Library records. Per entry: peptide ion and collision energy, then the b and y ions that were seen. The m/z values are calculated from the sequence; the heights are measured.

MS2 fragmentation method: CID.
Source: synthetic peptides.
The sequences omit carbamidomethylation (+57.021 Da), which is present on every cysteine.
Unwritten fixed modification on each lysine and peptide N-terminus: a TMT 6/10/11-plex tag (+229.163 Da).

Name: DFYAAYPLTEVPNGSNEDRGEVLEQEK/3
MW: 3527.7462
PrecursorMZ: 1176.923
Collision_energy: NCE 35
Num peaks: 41
345.197 60 b1
376.276 90 y1
492.266 110 b2
505.318 40 y2
633.377 70 y3
655.329 140 b3
658.872 260 y9++
716.386 80 y10++
726.366 400 b4
762.419 30 y4
797.403 729 b5
875.504 60 y5
881.444 50 y13++
960.466 689 b6
966.977 70 y15++
974.572 80 y6
1015.503 569 y16++
1065.037 360 y17++
1103.615 20 y7
1129.559 50 y18++
1160.636 50 y8
1236.624 40 y20++
1271.651 50 b9
1278.098 70 b21++
1285.151 999 y21++
1316.737 110 y9
1327.632 80 b22++
1366.682 330 y22++
1400.694 110 b10
1402.201 420 y23++
1431.764 30 y10
1437.720 330 y24++
1448.696 100 b24++
1499.762 210 b11
1512.725 40 b25++
1519.251 190 y25++
1560.807 10 y11
1577.246 150 b26++
1592.785 260 y26++
1710.858 10 b13
1968.954 10 b16

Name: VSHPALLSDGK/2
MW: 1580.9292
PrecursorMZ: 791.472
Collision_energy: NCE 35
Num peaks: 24
329.239 190 b1
376.276 40 y1
416.271 200 b2
433.297 719 y2
515.311 30 y8++
548.324 80 y3
553.330 420 b3
575.327 30 b9++
583.840 20 y9++
627.356 30 y10++
635.356 230 y4
650.382 10 b4
721.419 80 b5
748.440 180 y5
834.503 130 b6
861.524 110 y6
932.561 70 y7
947.588 130 b7
1029.614 999 y8
1034.620 20 b8
1149.646 529 b9
1166.673 90 y9
1206.668 10 b10
1253.705 190 y10

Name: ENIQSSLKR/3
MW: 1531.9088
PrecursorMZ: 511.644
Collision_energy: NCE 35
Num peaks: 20
175.119 193 y1
323.234 48 y3++
359.213 161 b1
366.750 97 y4++
410.266 145 y5++
473.256 580 b2
474.295 210 y6++
530.837 113 y7++
532.377 32 y2
586.340 483 b3
587.859 467 y8++
645.461 64 y3
679.906 999 b8++
714.398 210 b4
732.493 32 y4
801.430 64 b5
819.525 81 y5
888.462 48 b6
947.584 32 y6
1001.547 32 b7

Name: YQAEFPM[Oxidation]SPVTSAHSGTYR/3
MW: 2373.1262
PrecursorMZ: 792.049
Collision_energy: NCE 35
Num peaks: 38
338.182 31 y2
360.675 31 y6++
393.234 31 b1
439.230 31 y3
439.709 31 y8++
490.233 125 y9++
496.251 78 y4
521.292 47 b2
539.767 31 y10++
583.283 203 y5
588.294 343 y11++
592.329 312 b3
631.810 187 y12++
705.328 47 y13++
720.342 297 y6
721.372 593 b4
753.854 624 y14++
827.388 125 y15++
868.440 999 b5
878.411 187 y8
896.432 125 b14++
927.428 62 y17++
939.948 78 b15++
965.493 16 b6
968.459 16 b16++
979.459 343 y9
991.457 47 y18++
1018.983 47 b17++
1078.528 94 y10
1100.515 94 b18++
1112.528 109 b7
1175.580 281 y11
1199.560 219 b8
1262.612 94 y12
1395.682 47 b10
1409.648 16 y13
1506.701 16 y14
1654.798 16 b13

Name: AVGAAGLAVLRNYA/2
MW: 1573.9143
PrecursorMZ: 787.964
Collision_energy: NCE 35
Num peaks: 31
253.118 20 y2
301.207 190 b1
367.161 30 y3
400.276 150 b2
403.730 10 y7++
457.297 110 b3
488.782 30 y9++
523.262 60 y4
524.301 30 y10++
528.334 140 b4
588.330 20 y12++
599.371 210 b5
604.887 180 b11++
636.346 170 y5
637.864 110 y13++
656.393 290 b6
661.909 250 b12++
735.415 170 y6
743.441 999 b13++
769.477 539 b7
806.452 120 y7
840.514 240 b8
919.536 70 y8
939.582 210 b9
976.557 220 y9
1047.595 200 y10
1052.667 100 b10
1118.632 70 y11
1175.653 400 y12
1208.768 10 b11
1274.722 270 y13

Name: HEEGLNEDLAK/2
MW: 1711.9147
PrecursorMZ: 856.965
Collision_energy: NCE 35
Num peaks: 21
367.229 250 b1
376.276 320 y1
447.313 200 y2
496.272 290 b2
560.397 999 y3
609.332 20 y9++
625.314 430 b3
675.424 260 y4
682.336 130 b4
795.420 200 b5
804.466 120 y5
909.463 140 b6
918.509 240 y6
1031.593 90 y7
1038.505 210 b7
1088.615 500 y8
1153.532 909 b8
1217.657 360 y9
1266.616 140 b9
1337.653 220 b10
1346.700 310 y10

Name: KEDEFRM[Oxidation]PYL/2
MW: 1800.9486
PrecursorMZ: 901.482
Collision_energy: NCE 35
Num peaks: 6
632.359 200 b6++
831.498 999 b3
835.934 200 b9++
842.423 200 y6
960.540 400 b4
971.466 400 y7

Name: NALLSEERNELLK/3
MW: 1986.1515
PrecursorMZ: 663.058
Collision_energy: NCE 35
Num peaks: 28
245.184 10 y2++
344.213 220 b1
376.276 170 y1
415.250 200 b2
489.360 40 y2
501.319 999 y6++
528.334 360 b3
565.840 859 y7++
571.822 40 b8++
602.444 10 y3
628.843 250 b9++
630.361 140 y8++
641.418 809 b4
673.878 230 y9++
693.365 40 b10++
728.450 120 b5
730.420 430 y10++
731.486 100 y4
749.907 40 b11++
786.962 350 y11++
806.449 70 b12++
822.480 210 y12++
845.529 30 y5
857.493 330 b6
986.536 310 b7
1001.630 20 y6
1130.673 40 y7
1346.748 20 y9

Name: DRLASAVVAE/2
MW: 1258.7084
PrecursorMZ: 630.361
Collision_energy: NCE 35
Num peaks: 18
219.098 50 y2
318.166 20 y3
386.729 30 b5++
422.248 150 b6++
458.267 210 y9++
471.782 999 b7++
501.298 70 b2
521.316 749 b8++
556.835 450 b9++
575.304 20 y6
614.382 20 b3
685.419 30 b4
772.451 20 b5
843.489 150 b6
915.526 90 y9
942.557 390 b7
1041.625 190 b8
1112.662 30 b9